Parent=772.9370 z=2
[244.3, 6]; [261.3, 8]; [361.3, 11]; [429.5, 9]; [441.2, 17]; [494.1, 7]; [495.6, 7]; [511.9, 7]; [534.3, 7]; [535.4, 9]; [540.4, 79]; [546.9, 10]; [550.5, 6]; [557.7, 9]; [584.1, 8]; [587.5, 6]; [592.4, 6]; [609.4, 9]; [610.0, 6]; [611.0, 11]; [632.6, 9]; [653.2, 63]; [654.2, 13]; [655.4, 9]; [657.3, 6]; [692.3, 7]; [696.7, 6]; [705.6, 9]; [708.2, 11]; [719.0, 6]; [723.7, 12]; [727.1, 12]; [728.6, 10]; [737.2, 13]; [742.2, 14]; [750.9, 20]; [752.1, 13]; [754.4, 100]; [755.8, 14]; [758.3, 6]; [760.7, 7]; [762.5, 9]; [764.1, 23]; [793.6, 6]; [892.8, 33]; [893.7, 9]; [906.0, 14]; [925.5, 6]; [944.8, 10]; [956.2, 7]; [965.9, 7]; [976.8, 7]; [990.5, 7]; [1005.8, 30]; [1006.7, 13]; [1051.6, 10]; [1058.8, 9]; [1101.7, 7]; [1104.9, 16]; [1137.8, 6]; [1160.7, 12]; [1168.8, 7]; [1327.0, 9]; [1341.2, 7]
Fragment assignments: 441.2 (b4); 540.4 (b5); 609.4 (y10^2); 632.6 (y5); 653.2 (b6); 654.2 (b6 13C); 762.5 (y6-17); 764.1 (p-18^2); 892.8 (y7); 893.7 (y7 13C); 1005.8 (y8); 1006.7 (y8 13C); 1104.9 (y9)
Candidate: [-17.0265]-QTDLVLIFVETKR, very likely, 90%
PTMs: cyclisation to pyroglutamate on the N-terminus; Backbone bonds with an ion: 5 of 12; Taxon: Trypanosoma brucei; Residues whose order the peaks leave open: Q1-D3, I7-F8, V9-R13

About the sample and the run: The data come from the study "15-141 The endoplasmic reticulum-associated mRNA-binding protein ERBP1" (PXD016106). The origin of the sample is Trypanosoma brucei. Sample conditions: material: bloodstream-form cells, affinity-purified protein complexes; extract: tandem affinity purification eluate. Peptides were produced with trypsin as the protease. Acquisition: CID on LTQ Orbitrap. The fragment scans are low resolution (about ±0.5 m/z).